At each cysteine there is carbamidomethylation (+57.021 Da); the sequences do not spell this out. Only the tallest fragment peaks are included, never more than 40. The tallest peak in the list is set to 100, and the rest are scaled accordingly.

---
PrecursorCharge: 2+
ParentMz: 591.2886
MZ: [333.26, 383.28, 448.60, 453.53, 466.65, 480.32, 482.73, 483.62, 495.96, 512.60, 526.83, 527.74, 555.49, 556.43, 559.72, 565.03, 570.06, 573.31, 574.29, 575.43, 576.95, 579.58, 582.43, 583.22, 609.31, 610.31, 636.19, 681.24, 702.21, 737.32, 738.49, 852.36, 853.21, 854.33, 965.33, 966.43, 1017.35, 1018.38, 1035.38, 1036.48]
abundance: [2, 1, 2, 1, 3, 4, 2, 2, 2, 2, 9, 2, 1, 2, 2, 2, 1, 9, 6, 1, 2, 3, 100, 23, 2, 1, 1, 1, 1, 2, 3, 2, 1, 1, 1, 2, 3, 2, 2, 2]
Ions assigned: p-H2O++ = 582.43 | b5 = 573.31 | y9++ = 526.83 | y4 = 480.32 | b9-H2O = 1017.35 | y7 = 852.36
Sequence: ESLDKEFADK (prob. 0.99)
Chemical formula: C51H80N12O20 | Calculated mass: 1180.5612 Da | Intensity explained: 60% | Protein match: Uncharacterized protein (KP509_09G022000, A0A8T2TYN5) | Species: Ceratopteris richardii | Measured neutral mass: 1180.563 Da | Order taken from the database: S2-L3, D4-K5, F7-K10

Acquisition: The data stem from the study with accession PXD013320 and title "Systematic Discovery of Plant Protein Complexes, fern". Sample organism: Ceratopteris richardii. Recorded for this sample: run type: fraction series; material: frond extract; extract: native extract, size exclusion chromatography. For digestion, trypsin was used. MS/MS acquired on Orbitrap Fusion. The fragment scans are low resolution (about ±0.5 m/z).